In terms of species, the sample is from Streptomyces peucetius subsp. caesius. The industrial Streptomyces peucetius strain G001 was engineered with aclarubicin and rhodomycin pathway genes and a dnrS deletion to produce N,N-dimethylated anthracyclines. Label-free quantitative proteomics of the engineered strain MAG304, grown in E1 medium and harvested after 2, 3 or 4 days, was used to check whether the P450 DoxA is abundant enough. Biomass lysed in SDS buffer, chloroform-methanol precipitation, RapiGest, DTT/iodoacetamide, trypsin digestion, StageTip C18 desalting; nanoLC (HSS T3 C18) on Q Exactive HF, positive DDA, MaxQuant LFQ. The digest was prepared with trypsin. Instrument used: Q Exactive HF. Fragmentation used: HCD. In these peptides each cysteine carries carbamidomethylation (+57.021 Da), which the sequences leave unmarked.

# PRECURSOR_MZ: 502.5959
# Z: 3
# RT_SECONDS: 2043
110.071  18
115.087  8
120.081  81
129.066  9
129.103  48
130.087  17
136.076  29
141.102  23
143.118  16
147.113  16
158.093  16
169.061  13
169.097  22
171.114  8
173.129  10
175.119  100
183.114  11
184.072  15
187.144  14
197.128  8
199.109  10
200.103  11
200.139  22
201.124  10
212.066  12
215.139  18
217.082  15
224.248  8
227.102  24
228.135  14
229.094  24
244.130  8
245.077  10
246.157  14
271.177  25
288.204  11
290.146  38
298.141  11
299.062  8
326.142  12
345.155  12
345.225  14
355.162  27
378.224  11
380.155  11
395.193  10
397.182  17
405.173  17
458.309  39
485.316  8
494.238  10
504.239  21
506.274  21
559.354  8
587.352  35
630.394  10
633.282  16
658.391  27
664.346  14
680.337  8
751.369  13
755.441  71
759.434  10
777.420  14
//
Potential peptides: {"NNPAPEQPAELVAR": "99%"}
Modifications: none
Calculated mass: 1504.7634 Da
Mass error: +1.6 ppm
Share of listed intensity explained: 36%
Backbone bonds with an ion: 10 of 13
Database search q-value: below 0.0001
Observed mass: 1504.766 Da
Residues the ladder does not order: P3-A4, E6-Q7
Assigned peaks: 158.09 (y1-NH3), 175.12 (y1), 212.07 (b2-NH3), 229.09 (b2), 246.16 (y2), 298.14 (internal APE), 345.23 (y3), 355.16 (internal PEQ), 378.22 (y7++), 380.16 (b4-NH3), 395.19 (internal PAPE), 397.18 (b4), 458.31 (y4), 494.24 (b5), 587.35 (y5), 658.39 (y6), 755.44 (y7)